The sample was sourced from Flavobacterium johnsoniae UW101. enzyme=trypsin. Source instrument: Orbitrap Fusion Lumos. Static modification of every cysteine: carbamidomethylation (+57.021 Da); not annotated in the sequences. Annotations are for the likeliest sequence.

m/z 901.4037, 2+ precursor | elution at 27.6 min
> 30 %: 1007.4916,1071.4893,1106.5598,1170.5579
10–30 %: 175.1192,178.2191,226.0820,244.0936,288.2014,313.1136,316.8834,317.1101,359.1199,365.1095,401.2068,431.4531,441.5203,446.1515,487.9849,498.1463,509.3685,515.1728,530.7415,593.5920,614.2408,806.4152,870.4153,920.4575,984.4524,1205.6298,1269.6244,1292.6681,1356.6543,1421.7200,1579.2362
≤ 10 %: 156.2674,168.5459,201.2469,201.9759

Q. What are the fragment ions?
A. 175.1192 (y1+) | 288.2014 (y2+) | 870.4153 (y7+) | 984.4524 (y8+) | 1071.4893 (y9+) | 1170.5579 (y10+) | 1269.6244 (y11+) | 1356.6543 (y12+) | 317.1101 (b3+) | 446.1515 (b4+) | 806.4152 (y7-CH4SO+) | 920.4575 (y8-CH4SO+) | 1007.4916 (y9-CH4SO+) | 1106.5598 (y10-CH4SO+) | 1205.6298 (y11-CH4SO+) | 515.1728 (b5-H2O+) | 614.2408 (b6-H2O+) | 359.1199 (DNE internal)

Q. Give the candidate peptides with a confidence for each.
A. SDNESVVSNGNM[Oxidation]YTIR (confident, 99%)

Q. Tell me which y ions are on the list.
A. y1, y2, y7, y8, y9, y10, y11 and y12.

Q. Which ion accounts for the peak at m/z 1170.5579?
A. Peak m/z 1170.5579 -> y10+: the last 10 residues (VSNGNMYTIR), charge 1+.

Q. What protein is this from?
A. YD repeat protein (Fjoh_2667, A5FDH9), residues 547 to 562.